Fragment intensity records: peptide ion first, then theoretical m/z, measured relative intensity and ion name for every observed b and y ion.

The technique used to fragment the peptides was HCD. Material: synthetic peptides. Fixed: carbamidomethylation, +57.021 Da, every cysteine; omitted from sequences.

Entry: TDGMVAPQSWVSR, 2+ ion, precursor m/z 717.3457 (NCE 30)
175.119 2 y1
217.082 7 b2
262.151 4 y2
274.103 31 b3
361.219 3 y3
405.144 13 b4
430.225 9 y7++
465.743 3 y8++
504.212 6 b5
547.299 2 y4
575.249 3 b6
634.331 4 y5
762.389 2 y6
859.442 100 y7
930.479 75 y8
1029.548 34 y9
1160.588 2 y10
1217.609 5 y11

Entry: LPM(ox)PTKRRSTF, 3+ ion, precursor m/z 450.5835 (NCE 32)
166.086 1 y1
211.144 2 b2
267.134 1 y2
333.688 1 y5++
358.180 1 b3
397.735 1 y6++
448.259 1 y7++
496.785 100 y8++
510.267 1 y4
570.303 40 y9++
618.830 78 y10++
992.564 1 y8

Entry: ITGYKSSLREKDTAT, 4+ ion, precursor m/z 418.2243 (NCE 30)
120.066 100 y1
191.103 13 y2
215.139 10 b2
412.558 23 y11+++
466.912 9 y12+++
467.254 6 y8++
485.919 40 y13+++
510.770 16 y9++
519.602 86 y14+++
554.286 36 y10++
618.333 43 y11++
699.865 10 y12++
728.376 11 y13++

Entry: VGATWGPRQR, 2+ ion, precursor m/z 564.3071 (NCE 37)
157.097 72 b2
175.119 100 y1
228.134 51 b3
303.178 18 y2
307.180 18 y5++
329.182 12 b4
400.220 26 y6++
450.744 77 y7++
486.262 23 y8++
514.773 35 y9++
613.353 26 y5
799.432 21 y6
825.437 20 b8
900.480 40 y7
953.495 34 b9
971.517 46 y8

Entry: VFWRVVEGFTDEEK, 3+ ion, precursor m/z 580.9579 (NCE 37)
147.113 70 y1
247.144 21 b2
276.155 43 y2
405.198 29 y3
520.225 35 y4
589.325 50 b4
621.273 59 y5
654.825 12 y11++
688.393 44 b5
747.865 100 y12++
768.341 6 y6
787.461 14 b6
821.399 64 y13++
825.362 38 y7
916.504 15 b7
954.405 24 y8
973.525 25 b8
1152.542 4 y10

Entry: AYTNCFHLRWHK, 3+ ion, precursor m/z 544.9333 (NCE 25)
147.113 4 y1
235.108 14 b2
284.172 1 y2
336.155 3 b3
438.751 1 y6++
470.251 1 y3
512.285 2 y7++
592.301 5 y8++
626.352 1 y4
649.322 15 y9++
699.846 100 y10++
739.436 1 y5
743.844 2 b11++
781.378 11 y11++
876.495 1 y6

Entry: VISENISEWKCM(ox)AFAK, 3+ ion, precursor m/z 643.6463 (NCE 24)
147.113 1 y1
213.160 14 b2
218.150 1 y2
300.192 1 b3
365.218 1 y3
429.234 1 b4
436.255 1 y4
529.252 1 y8++
543.277 1 b5
583.291 1 y5
593.773 1 y9++
637.289 3 y10++
656.361 1 b6
693.831 1 y11++
743.321 1 y6
750.852 5 y12++
815.374 4 y13++
858.890 100 y14++
871.416 1 y7
872.436 1 b8
915.432 9 y15++
1057.496 1 y8
1058.515 1 b9
1186.538 1 y9
1273.570 1 y10